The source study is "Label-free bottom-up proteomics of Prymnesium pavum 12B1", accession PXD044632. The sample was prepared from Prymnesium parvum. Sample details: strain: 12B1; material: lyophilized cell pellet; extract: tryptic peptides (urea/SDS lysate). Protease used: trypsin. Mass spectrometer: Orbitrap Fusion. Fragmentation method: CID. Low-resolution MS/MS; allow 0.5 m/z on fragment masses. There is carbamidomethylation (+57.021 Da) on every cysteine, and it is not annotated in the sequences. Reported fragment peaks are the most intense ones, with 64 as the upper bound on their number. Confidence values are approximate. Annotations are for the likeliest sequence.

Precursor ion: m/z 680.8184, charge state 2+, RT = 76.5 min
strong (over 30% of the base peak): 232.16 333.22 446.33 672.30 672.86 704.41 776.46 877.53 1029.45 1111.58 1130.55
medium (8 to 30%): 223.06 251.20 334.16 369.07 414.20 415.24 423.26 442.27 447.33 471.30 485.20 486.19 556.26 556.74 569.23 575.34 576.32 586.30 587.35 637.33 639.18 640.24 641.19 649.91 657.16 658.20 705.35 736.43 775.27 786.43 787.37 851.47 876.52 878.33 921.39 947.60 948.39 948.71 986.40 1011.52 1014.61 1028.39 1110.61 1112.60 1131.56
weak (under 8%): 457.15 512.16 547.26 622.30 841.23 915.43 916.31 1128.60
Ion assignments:
a2	223.06
y2	232.16
b2	251.20
y3	333.22
b3	414.20
y4	446.33
a4	457.15
b4	485.20
y5	575.34
b5	586.30
y11^2	637.33
precursor-18^2	672.30
y6	704.41
b7	786.43
y8	876.52
b8	915.43
y9	947.60
b9	1028.39
y10	1110.61
b10-18	1111.58
b10-18 M+1	1112.60
Proposed peptides:
1. SYYATAEELTGR	0.99
Theoretical neutral mass: 1359.6307 Da
Cleavages seen: 10 of 11
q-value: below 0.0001
From protein: tRNA-binding domain-containing protein (AB1Y20_011108, A0AB34ILP3)
Location: 104-115
Measured neutral mass: 1359.622 Da
Stretches of unproven order: G11-R12